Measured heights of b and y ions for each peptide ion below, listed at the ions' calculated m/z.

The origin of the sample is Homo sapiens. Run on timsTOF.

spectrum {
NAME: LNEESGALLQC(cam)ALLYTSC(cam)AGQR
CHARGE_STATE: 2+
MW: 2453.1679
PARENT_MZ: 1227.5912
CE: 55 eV
[573.2515,550] [b5] / [591.2668,852] [y5] / [678.2988,614] [y6] /
[701.3101,614] [b7] / [779.3464,495] [y7] / [814.3941,458] [b8] /
[927.4782,999] [b9] / [942.4098,202] [y8] / [1055.4939,541] [y9] /
[1055.5367,449] [b10] / [1168.5779,458] [y10] / [1215.5674,578] [b11] /
[1239.6150,907] [y11] / [1399.6456,101] [y12] / [1399.6886,92] [b13]
}

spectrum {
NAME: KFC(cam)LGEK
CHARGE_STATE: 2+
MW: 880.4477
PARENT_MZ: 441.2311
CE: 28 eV
[276.1554,459] [y2] / [276.1707,477] [b2] / [333.1768,999] [y3] /
[436.2013,488] [b3] / [446.2609,350] [y4] / [549.2853,356] [b4] /
[606.2916,649] [y5] / [606.3068,804] [b5] / [735.3494,534] [b6] /
[753.3600,867] [y6]
}

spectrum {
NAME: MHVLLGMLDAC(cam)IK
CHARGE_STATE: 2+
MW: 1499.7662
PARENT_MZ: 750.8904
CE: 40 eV
[269.1067,806] [b2] / [368.1751,559] [b3] / [481.2592,999] [b4] /
[491.2646,980] [y4] / [594.3432,147] [b5] / [606.2916,605] [y5] /
[651.3647,367] [b6] / [719.3756,403] [y6] / [850.4161,852] [y7] /
[895.4893,532] [b8] / [907.4376,861] [y8] / [1020.5217,917] [y9] /
[1133.6057,229] [y10] / [1232.6741,431] [y11]
}